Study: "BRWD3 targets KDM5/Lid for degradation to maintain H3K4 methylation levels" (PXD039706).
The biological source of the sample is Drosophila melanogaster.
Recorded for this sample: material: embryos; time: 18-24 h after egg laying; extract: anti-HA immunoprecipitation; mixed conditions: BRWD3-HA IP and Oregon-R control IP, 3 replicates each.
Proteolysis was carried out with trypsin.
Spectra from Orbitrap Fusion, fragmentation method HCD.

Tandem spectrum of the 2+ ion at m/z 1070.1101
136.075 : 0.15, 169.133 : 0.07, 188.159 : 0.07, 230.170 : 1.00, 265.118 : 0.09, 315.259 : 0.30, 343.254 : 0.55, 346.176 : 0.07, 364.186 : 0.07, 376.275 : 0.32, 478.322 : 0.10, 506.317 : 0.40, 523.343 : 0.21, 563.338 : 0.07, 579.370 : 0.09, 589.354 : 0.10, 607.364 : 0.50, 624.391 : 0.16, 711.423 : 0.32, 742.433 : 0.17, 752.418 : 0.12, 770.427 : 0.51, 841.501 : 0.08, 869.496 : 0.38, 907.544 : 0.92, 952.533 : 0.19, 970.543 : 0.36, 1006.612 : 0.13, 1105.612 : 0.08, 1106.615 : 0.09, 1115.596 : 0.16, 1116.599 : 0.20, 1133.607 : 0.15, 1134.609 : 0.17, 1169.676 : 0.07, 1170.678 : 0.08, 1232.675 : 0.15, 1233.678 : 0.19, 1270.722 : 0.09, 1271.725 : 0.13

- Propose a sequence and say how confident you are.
  [TMT6plex]-LYTYVTYVPVSTFK[TMT6plex]
Probability: 0.99

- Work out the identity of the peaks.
  cleaved tag at 230.170, y6 at 907.544, b1 at 343.254, b4 at 770.427, b3 at 607.364, b2 at 506.317, b5 at 869.496, b6 at 970.543, y1 at 376.275, y4 at 711.423, a1 at 315.259, y2 at 523.343, b7-H2O isotope at 1116.599, b8 isotope at 1233.678, b6-H2O at 952.533, b7 isotope at 1134.609, a4 at 742.433, b7-H2O at 1115.596, y3 at 624.391, b7 at 1133.607, Imm-Y at 136.075, b8 at 1232.675, y9 isotope at 1271.725, y7 at 1006.612, b4-H2O at 752.418, a2 at 478.322, b3-H2O at 589.354, internal-YT at 265.118, y9 at 1270.722, a3 at 579.370, a7 isotope at 1106.615, a7 at 1105.612, a5 at 841.501, y8 isotope at 1170.678, internal-TYV at 364.186, y8 at 1169.676, internal-TYV-H2O at 346.176